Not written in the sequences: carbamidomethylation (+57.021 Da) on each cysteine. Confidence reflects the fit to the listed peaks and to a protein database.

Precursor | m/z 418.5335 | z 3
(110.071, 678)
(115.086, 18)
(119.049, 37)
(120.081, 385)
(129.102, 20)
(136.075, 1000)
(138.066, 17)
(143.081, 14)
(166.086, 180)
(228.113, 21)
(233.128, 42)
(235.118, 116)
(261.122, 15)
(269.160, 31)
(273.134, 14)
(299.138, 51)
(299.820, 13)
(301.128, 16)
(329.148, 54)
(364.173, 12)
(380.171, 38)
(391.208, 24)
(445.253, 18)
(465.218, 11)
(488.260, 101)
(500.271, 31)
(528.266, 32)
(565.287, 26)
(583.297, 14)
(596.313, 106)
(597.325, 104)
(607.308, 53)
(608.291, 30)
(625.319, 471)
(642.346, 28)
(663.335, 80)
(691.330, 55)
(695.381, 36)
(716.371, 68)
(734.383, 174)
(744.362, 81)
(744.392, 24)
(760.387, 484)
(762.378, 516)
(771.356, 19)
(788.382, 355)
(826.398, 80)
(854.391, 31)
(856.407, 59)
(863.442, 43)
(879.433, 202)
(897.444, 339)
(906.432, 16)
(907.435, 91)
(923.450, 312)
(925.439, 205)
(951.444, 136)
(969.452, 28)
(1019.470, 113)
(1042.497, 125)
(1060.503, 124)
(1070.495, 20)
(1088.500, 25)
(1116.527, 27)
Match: HPYARHYYF
Probability: 0.98
Other candidates: none
Modified residues: none
Chemical formula: C62H76N16O13
Calculated mass: 1252.5778 Da
Backbone bonds with an ion: 7 of 8
Order taken from the database: A4-R5
Matched peaks: imm H (110.071); imm F (120.081); imm Y (136.075); y1 (166.086); internal PY-CO (233.128); b2 (235.118); internal PY (261.122); internal HY-CO (273.134); internal HY (301.128); y2 (329.148); b3-H2O (380.171); internal YAR (391.208); internal PYAR (488.260); internal YARH (528.266); a5 (597.325); b5-H2O (607.308); b5-NH3 (608.291); b5 (625.319); a6 (734.383); b6-H2O (744.362); b6 (762.378); internal PYARHY (788.382); y6 (856.407); a7 (897.444); b7-H2O (907.435); b7 (925.439); y7 (1019.470); a8 (1060.503); b8-H2O (1070.495); b8 (1088.500); y8 (1116.527)

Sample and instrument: Sample details: organism: Homo sapiens infected with Mycobacterium bovis BCG; strain: THP-1; material: macrophage-like cells (PMA-differentiated); treatment: infection with BCG-GFP; extract: HLA class I-bound peptides (W6/32 immunoprecipitation); fraction: pooled even HPLC fractions. Enzyme: none (no digestion step). For these measurements the instrument was Orbitrap Fusion Lumos.